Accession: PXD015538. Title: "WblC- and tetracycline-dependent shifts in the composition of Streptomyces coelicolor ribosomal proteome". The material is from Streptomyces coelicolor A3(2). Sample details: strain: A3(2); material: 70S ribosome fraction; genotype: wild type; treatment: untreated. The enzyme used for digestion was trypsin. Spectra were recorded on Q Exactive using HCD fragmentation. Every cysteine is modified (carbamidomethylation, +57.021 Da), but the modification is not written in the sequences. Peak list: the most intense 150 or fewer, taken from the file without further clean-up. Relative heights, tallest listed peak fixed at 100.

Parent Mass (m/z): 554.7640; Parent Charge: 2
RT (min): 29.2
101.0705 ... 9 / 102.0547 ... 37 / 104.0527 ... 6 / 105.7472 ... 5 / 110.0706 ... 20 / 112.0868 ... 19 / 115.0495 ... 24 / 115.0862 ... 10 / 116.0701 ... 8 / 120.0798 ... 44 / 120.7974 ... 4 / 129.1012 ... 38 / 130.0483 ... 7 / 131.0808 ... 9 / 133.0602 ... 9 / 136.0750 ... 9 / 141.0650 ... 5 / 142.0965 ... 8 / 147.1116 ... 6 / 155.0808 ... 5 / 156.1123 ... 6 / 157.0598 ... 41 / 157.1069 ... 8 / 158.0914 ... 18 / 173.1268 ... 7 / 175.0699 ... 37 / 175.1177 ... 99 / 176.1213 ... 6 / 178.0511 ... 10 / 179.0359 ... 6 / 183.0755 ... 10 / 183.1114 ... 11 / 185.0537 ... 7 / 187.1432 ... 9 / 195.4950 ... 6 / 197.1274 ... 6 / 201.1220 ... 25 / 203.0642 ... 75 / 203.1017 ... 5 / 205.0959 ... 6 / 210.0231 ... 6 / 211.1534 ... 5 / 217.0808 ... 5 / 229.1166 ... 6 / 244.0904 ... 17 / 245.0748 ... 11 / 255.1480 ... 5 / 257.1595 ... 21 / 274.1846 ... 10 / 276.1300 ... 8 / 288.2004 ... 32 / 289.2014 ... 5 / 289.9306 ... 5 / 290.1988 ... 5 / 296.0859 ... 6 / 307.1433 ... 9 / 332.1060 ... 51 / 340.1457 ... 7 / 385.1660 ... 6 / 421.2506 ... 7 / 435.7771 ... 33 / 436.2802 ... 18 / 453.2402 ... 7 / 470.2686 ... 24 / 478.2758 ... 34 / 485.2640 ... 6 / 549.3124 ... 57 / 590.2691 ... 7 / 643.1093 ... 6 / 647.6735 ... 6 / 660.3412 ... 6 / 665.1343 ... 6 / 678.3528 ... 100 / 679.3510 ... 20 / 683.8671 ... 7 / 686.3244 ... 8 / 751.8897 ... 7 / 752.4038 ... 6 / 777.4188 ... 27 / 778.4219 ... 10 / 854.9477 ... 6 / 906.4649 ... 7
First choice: SDEVEAGFVR
Match probability: 99%
Chemical formula: C47H73N13O18
Calculated mass: 1107.5197 Da
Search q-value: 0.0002
Neutral mass: 1107.513 Da
Order not shown by the fragments: S1-D2
Annotated peaks: 102.0547 (immonium E), 112.0868 (immonium R-NH3), 120.0798 (immonium F), 157.1069 (y1-H2O+), 158.0914 (y1-NH3+), 175.0699 (a2+), 175.1177 (y1+), 176.1213 (y1+ iso1), 185.0537 (b2-H2O+), 201.1220 (int. EV-CO), 203.0642 (b2+), 205.0959 (int. GF), 217.0808 (int. DE-CO), 229.1166 (int. EV), 245.0748 (int. DE), 257.1595 (y2-NH3+), 274.1846 (y2+), 276.1300 (int. AGF), 332.1060 (b3+), 421.2506 (y3+), 478.2758 (y4+), 549.3124 (y5+), 660.3412 (y6-H2O+), 678.3528 (y6+), 679.3510 (y6+ iso1), 777.4188 (y7+), 778.4219 (y7+ iso1), 906.4649 (y8+)